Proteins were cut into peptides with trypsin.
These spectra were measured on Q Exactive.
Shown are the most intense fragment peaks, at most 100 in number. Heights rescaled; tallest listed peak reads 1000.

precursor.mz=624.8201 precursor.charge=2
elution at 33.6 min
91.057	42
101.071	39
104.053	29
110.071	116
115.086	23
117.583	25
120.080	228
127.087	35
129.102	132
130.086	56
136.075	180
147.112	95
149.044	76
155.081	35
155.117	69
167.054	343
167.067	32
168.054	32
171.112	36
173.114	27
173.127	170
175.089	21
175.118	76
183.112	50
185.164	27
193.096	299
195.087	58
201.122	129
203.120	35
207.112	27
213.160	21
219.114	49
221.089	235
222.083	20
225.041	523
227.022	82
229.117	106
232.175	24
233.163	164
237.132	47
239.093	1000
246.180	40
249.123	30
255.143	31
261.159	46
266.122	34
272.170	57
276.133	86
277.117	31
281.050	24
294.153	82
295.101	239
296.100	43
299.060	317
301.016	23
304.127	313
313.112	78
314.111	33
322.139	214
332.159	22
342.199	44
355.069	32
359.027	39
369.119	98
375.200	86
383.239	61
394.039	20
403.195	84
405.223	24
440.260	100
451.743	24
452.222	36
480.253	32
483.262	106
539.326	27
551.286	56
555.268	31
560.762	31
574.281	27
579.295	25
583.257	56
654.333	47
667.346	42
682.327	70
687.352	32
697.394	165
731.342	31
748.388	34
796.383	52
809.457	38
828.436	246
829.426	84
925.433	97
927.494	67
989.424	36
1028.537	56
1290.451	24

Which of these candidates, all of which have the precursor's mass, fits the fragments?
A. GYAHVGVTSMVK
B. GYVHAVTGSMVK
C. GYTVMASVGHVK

C.

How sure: 0.99
Annotated peaks:
104.05 → immonium M
110.07 → immonium H
129.10 → y1-H2O
130.09 → y1-NH3
136.08 → immonium Y
147.11 → y1
193.10 → a2
221.09 → b2
246.18 → y2
294.15 → int(VGH)
304.13 → b3-H2O
322.14 → b3
332.16 → int(TVM)
383.24 → y3
403.20 → b4-H2O
440.26 → y4
539.33 → y5
697.39 → y7
828.44 → y8
927.49 → y9
1028.54 → y10